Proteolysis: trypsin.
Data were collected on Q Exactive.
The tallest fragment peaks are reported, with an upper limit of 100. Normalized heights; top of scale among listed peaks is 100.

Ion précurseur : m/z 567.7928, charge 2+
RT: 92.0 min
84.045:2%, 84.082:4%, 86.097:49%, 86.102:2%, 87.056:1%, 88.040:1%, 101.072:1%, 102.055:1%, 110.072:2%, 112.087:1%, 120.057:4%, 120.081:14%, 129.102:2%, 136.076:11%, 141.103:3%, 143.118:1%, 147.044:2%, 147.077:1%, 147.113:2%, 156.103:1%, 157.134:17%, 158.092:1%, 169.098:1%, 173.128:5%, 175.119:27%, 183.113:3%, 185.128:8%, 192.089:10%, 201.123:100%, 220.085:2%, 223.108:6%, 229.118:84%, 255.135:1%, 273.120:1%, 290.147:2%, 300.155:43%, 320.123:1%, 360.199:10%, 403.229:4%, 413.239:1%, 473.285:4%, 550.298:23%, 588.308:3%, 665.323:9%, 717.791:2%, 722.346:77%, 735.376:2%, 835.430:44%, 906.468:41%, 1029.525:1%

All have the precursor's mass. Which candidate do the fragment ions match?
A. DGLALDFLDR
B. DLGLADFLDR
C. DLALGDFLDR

C, which is DLALGDFLDR.

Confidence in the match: near certain, 99%
Identified fragments:
* 86.097 = L/I immonium
* 88.040 = a1
* 112.087 = R-NH3 immonium
* 120.081 = F immonium
* 157.134 = internal LA-CO
* 158.092 = y1-NH3
* 175.119 = y1
* 185.128 = internal LA
* 201.123 = a2
* 229.118 = b2
* 273.120 = y2-NH3
* 290.147 = y2
* 300.155 = b3
* 320.123 = internal GDF
* 403.229 = y3
* 413.239 = b4
* 550.298 = y4
* 665.323 = y5
* 722.346 = y6
* 835.430 = y7
* 906.468 = y8